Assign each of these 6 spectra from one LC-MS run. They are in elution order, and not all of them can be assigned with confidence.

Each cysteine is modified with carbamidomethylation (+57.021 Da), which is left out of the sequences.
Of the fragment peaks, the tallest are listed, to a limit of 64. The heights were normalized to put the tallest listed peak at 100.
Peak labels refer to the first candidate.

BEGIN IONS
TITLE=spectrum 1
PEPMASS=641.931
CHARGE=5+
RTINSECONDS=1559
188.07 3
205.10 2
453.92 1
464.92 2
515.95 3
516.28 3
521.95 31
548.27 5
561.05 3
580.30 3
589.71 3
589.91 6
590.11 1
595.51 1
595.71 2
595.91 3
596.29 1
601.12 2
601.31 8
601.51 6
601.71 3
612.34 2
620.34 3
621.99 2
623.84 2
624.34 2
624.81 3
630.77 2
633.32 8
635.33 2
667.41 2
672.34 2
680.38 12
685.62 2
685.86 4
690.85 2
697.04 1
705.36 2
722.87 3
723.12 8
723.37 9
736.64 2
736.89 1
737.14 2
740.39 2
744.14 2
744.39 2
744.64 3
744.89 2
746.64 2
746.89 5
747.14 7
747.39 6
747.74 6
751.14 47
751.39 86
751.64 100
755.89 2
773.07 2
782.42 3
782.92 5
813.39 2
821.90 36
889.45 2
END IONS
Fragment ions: 205.10 [y1 +W], 889.45 [y7], 782.42 [y12²⁺], 521.95 [y12³⁺], 672.34 [b11²⁺], 821.90 [b14²⁺ +SPD], 548.27 [b14³⁺], 773.07 [b19³⁺], 813.39 [b14-NH3²⁺], 782.92 [y12²⁺ iso1]
Candidate: FDNRNNKQTPKSPDFRKKDDRTQALW
P(correct): 60%
Alternative assignments: none in contention

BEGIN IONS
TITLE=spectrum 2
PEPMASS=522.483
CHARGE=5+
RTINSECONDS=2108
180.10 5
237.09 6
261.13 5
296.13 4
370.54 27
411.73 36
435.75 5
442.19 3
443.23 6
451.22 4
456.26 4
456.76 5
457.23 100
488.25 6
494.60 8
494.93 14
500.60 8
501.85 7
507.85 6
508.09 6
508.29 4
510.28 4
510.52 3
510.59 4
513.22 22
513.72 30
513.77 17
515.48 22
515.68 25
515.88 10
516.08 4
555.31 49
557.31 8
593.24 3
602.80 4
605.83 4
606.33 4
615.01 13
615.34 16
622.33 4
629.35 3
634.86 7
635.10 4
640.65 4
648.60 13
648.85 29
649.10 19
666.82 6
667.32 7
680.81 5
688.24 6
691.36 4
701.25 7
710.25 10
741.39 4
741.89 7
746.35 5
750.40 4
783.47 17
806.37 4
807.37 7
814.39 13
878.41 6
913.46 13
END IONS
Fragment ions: 435.75 [y7²⁺], 555.31 [y10²⁺ +PAA], 370.54 [y10³⁺], 605.83 [y11²⁺ +T], 750.40 [b13²⁺], 500.60 [b13³⁺], 691.36 [b12-NH3²⁺], 741.39 [b13-H2O²⁺], 741.89 [b13-NH3²⁺], 606.33 [y11²⁺ iso1]
Candidate: QQPVLKKAFQDDTPAAPPPKREF
P(correct): 60%
Alternative assignments: AGTSPSRRRSRSRSRSRGRHSPGG 5%

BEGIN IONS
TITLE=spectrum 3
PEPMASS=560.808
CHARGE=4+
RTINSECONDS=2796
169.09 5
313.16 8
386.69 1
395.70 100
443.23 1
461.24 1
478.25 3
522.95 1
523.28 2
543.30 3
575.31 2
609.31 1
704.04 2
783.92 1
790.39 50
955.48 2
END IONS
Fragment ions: 575.31 [y5], 783.92 [b15²⁺], 522.95 [b15³⁺], 523.28 [b15³⁺ iso1]
Candidate: KARRADEAAIAGDIQVSEARL
P(correct): 60%
Alternative assignments: none in contention

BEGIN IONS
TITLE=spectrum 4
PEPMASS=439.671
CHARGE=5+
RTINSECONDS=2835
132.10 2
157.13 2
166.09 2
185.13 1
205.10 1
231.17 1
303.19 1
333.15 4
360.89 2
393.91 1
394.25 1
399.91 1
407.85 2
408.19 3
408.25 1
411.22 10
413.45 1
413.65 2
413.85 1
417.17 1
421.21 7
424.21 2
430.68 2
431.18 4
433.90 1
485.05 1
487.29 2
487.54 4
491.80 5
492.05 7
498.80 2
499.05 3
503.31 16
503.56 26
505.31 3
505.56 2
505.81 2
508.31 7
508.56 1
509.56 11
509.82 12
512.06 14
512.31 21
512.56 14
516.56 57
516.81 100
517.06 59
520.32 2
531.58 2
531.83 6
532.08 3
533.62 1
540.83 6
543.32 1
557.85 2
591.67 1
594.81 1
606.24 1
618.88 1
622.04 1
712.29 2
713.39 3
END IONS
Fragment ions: 132.10 [y1 +L], 231.17 [y2 +V], 508.31 [y10²⁺], 557.85 [y11²⁺ +V], 185.13 [b2 +AL], 505.31 [b10²⁺], 540.83 [b11²⁺ +A], 360.89 [b11³⁺], 393.91 [b12³⁺ +V], 618.88 [b13²⁺ +G], 531.83 [b11-H2O²⁺], 157.13 [a2], 394.25 [b12³⁺ iso1]
Candidate: ALEAVRKGALAVGVKGKDTVVL
P(correct): 90%
Alternative assignments: none in contention
Mods: none; Calculated mass: 2193.3209 Da

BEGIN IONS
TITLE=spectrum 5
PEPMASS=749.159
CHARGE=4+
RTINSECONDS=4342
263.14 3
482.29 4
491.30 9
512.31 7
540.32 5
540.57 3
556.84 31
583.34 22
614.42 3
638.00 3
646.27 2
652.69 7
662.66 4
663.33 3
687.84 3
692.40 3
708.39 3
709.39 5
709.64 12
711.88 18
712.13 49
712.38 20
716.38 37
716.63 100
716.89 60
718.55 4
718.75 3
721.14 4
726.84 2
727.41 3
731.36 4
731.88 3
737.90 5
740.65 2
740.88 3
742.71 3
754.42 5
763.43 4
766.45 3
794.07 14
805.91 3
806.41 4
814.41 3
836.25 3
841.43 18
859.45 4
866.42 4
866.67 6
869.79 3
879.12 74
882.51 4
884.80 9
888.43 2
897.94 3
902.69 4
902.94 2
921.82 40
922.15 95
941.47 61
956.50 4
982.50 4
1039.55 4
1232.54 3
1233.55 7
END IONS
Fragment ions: 614.42 [y6], 556.84 [y11²⁺], 692.40 [y14²⁺ +GVD], 727.41 [y21³⁺], 814.41 [b7], 805.91 [b14²⁺], 941.47 [b17²⁺ +GVD], 794.07 [b22³⁺], 841.43 [b24³⁺ +AA], 879.12 [b25³⁺ +L], 921.82 [b26³⁺ +K], 806.41 [b14²⁺ iso1], 922.15 [b26³⁺ iso1]
Candidate: ARQVETENINRGIEGVDARGVDAALKVL
P(correct): 90%
Alternative assignments: none in contention
Mods: none; Calculated mass: 2992.6054 Da

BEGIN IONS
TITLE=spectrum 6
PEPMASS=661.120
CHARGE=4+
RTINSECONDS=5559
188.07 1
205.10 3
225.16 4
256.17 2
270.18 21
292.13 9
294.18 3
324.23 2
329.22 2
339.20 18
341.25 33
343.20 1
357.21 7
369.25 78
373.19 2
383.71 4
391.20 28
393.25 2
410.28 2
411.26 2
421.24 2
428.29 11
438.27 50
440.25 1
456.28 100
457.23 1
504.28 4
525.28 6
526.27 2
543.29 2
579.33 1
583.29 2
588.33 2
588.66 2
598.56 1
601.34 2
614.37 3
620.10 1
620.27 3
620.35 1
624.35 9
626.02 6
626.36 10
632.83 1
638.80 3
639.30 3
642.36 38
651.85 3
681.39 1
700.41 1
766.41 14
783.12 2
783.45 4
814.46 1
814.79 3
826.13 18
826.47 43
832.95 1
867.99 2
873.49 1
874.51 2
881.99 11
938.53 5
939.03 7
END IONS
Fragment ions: 766.41 [y6], 383.71 [y6²⁺], 440.25 [y7²⁺ +I], 867.99 [y15²⁺], 681.39 [y18³⁺ +PPI], 814.46 [y21³⁺ +ERN], 583.29 [b10²⁺], 632.83 [b11²⁺ +V], 881.99 [b16²⁺], 588.33 [b16³⁺], 938.53 [b17²⁺ +I], 626.02 [b17³⁺], 783.12 [b21³⁺], 826.13 [b22³⁺ +E], 624.35 [y11-NH3²⁺], 588.66 [b16³⁺ iso1], 626.36 [b17³⁺ iso1], 783.45 [b21³⁺ iso1], 814.79 [y21³⁺ iso1], 826.47 [b22³⁺ iso1], 939.03 [b17²⁺ iso1]
Candidate: SIERNPPIEEVIKTGVIPKFVEF
P(correct): 90%
Alternative assignments: none in contention
Mods: none; Calculated mass: 2640.4527 Da

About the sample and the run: The analysed material came from Chlamydomonas reinhardtii. Co-fractionation and crosslinking mass spectrometry to discover conserved protein complexes in Chlamydomonas reinhardtii. A native cell extract was separated by size exclusion chromatography. Each fraction was crosslinked with DSSO and digested with trypsin or chymotrypsin, and each digest was run twice. Native lysate fractionated on BioSep SEC-s-4000; fractions crosslinked with 0.5 mM DSSO for 1 h, ultrafiltered, reduced/alkylated, digested with trypsin or chymotrypsin, C18 desalted; Orbitrap Fusion Lumos, 135 min data-dependent MS2 (CID) and MS3 (HCD) crosslink method. The sample: run type: fraction series; strain: UTEX 90; material: whole-cell native extract; treatment: DSSO crosslinking (0.5 mM, 1 hour); extract: size exclusion chromatography fraction of native extract; fraction: SEC fraction 16. Protease used: chymotrypsin. The peptide ions were fragmented by CID; the mass spectrometer was Orbitrap Fusion Lumos.